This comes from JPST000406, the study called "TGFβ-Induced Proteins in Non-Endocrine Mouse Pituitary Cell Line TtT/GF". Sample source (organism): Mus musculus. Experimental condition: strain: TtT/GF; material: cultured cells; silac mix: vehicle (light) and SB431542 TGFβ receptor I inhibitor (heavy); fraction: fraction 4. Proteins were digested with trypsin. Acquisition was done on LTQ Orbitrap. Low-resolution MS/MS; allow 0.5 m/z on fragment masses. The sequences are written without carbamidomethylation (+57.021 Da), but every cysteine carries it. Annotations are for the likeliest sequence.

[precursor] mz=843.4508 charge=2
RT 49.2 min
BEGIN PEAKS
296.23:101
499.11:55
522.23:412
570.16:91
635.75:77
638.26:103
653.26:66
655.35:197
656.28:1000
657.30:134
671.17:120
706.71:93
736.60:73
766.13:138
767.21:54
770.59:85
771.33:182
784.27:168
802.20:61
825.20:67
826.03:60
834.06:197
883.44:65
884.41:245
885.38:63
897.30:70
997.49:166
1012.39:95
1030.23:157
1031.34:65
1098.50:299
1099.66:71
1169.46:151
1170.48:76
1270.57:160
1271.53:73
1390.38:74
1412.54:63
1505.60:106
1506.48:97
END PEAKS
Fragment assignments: 656.28: y5, 522.23: y4, 1098.50: y9, 884.41: y7, 771.33: y6, 784.27: b8-H2O, 997.49: y8, 1270.57: y11, 1169.46: y10, 657.30: y5 iso1, 671.17: b7-H2O or y12++, 1505.60: b14, 638.26: y5-H2O, 296.23: y2, 1506.48: b14 iso1, 1012.39: b10-H2O, 706.71: y13++, 570.16: b6-H2O, 635.75: y11++, 1170.48: y10 iso1, 1271.53: y11 iso1, 1099.66: y9 iso1, 897.30: b9-H2O, 885.38: y7 iso1, 1412.54: y13, 802.20: b8, 499.11: b5-H2O
Proposed peptide: LCAATATILDK[Label:13C(6)]PEDR[Label:13C(6)], probability 99%
Modifications: a heavy SILAC label on K11 and a heavy SILAC label on R15
Precursor error: +0.8 ppm
Share of listed intensity explained: 77%
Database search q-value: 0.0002
Protein match: D-dopachrome decarboxylase (Ddt, O35215)
Protein positions: 23-37
Measured neutral mass: 1684.887 Da